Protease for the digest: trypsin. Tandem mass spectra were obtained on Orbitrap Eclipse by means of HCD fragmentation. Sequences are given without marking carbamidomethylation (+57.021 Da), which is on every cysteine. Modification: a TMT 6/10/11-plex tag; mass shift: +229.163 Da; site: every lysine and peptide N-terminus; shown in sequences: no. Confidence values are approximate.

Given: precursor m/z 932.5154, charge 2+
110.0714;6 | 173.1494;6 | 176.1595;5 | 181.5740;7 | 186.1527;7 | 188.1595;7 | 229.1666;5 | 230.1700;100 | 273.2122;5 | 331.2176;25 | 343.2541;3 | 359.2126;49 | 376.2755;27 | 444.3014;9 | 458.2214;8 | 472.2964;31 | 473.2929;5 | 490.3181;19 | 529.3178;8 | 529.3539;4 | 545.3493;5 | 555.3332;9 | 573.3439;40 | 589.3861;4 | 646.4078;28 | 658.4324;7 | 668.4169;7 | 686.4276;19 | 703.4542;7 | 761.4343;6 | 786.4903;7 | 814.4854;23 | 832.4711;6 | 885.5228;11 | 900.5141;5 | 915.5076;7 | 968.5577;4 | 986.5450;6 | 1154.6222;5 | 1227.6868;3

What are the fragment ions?
- 376.2755: y(1)+ +K
- 490.3181: y(2)+ +N
- 589.3861: y(3)+ +V
- 646.4078: y(4)+ +G
- 761.4343: y(5)+ +D
- 832.4711: y(6)+ +A
- 359.2126: b(1)+ +E
- 472.2964: b(2)+ +L
- 573.3439: b(3)+ +T
- 686.4276: b(4)+ +L
- 814.4854: b(5)+ +Q
- 885.5228: b(6)+ +A
- 473.2929: y(2)-NH3+
- 915.5076: y(7)-CH4SO+
- 986.5450: y(8)-CH4SO+
- 1227.6868: y(10)-CH4SO+
- 555.3332: b(3)-H2O+
- 668.4169: b(4)-H2O+
- 968.5577: b(7)-CH4SO+
- 1154.6222: b(9)-CH4SO+
- 331.2176: a(1)+
- 444.3014: a(2)+
- 545.3493: a(3)+
- 658.4324: a(4)+
- 786.4903: a(5)+
- 900.5141: parent-CH4SO++
- 230.1700: whole tag

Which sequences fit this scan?
* ELTLQAM(ox)ADGVNK: 99%

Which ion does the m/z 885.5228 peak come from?
What appears at m/z 885.5228 is b(6)+, namely the first 6 residues (ELTLQA), charge 1+.

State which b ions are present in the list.
b1, b2, b3, b4, b5 and b6.

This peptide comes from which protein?
Neuroendocrine convertase 2 (Pcsk2, P21661), residues 282 to 294.

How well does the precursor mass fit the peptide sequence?
Since the calculated m/z is 932.5161, the error works out to -0.8 ppm.